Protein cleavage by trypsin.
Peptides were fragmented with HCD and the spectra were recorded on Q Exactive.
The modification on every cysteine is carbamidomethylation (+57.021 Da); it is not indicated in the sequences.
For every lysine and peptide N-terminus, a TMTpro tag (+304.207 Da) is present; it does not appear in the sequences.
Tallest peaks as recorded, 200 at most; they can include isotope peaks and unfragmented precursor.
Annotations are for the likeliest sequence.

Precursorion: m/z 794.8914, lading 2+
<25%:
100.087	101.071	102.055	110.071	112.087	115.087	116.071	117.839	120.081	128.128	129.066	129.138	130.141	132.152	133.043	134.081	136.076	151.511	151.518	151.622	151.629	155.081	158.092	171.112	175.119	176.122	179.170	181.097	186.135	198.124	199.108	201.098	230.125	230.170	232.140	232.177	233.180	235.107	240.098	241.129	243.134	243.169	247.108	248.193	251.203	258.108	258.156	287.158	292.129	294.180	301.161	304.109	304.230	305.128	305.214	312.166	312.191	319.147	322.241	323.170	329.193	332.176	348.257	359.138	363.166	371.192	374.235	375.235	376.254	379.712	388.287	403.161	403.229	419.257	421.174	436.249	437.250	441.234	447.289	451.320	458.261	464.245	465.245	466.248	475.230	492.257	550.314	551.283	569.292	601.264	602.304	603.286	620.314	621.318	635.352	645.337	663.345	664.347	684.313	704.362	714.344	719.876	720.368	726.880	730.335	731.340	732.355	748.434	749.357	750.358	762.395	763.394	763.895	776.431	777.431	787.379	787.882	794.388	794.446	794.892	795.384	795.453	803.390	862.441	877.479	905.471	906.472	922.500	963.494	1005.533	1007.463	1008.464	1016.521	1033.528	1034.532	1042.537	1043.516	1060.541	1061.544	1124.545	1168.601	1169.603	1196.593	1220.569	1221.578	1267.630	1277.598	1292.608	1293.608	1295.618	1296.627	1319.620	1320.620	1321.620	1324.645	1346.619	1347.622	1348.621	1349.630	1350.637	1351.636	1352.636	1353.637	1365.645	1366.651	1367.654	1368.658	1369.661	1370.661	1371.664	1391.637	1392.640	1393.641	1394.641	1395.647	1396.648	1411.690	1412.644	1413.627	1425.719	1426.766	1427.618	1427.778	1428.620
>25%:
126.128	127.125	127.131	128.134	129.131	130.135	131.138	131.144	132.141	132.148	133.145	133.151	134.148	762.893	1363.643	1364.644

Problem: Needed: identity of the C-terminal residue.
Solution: Arginine [R].

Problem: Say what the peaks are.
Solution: tag reporter 134.15, tag reporter 133.15, tag reporter 132.14, tag reporter 129.13, tag reporter 127.13, tag reporter 132.15, p-CH4SO^2 762.89, tag reporter 131.14, tag reporter 127.13, tag reporter 130.14, tag reporter 133.15, tag reporter 131.14, tag reporter 126.13, tag reporter 128.13, b1 465.25, y9-CH4SO 1060.54, tag reporter 130.14, tag reporter 128.13, tag reporter 129.14, y1 175.12, p-CH4SO^2+i 763.39, y5-CH4SO 620.31, a1 437.25, b5 905.47, y9-CH4SO+i 1061.54, whole tag 305.21, b3 663.35, Y immonium 136.08, b4 776.43, b6 1033.53, int PTLE 441.23, int PTLEQ 569.29, y1-NH3 158.09, R-NH3 immonium 112.09, y7-CH4SO 862.44, y6-CH4SO 749.36, a7 1168.60, y4-CH4SO 492.26, y5-CH4SO+i 621.32, int PTLEQY 732.36, b1+i 466.25, y3-CH4SO 329.19, p^2 794.89, y2-CH4SO 258.16, int PTL-H2O 294.18, a4 748.43, Q immonium 101.07, b3-H2O 645.34, b7 1196.59, b5+i 906.47, b6+i 1034.53, p-CH4SO^2+2i 763.90, y8-CH4SO 963.49, int PTL 312.19, a5 877.48, y9 1124.55, b8 1267.63, int EQY-H2O 403.16, a7+i 1169.60, y5 684.31, int LEQ 371.19, b4+i 777.43, a6 1005.53, E immonium 102.06, b3+i 664.35, y2-NH3 305.13, int EQY 421.17, y6-CH4SO+i 750.36, a3 635.35, C(cam) immonium 133.04, int QYA 363.17, tag reporter 132.15, y1+i 176.12

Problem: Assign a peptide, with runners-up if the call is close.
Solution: CPTLEQYAM[+15.9949]R [0.99]

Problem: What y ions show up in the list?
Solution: y1, y5 and y9.

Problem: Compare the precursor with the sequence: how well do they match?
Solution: The error is -1.7 ppm, given a calculated m/z of 794.8928.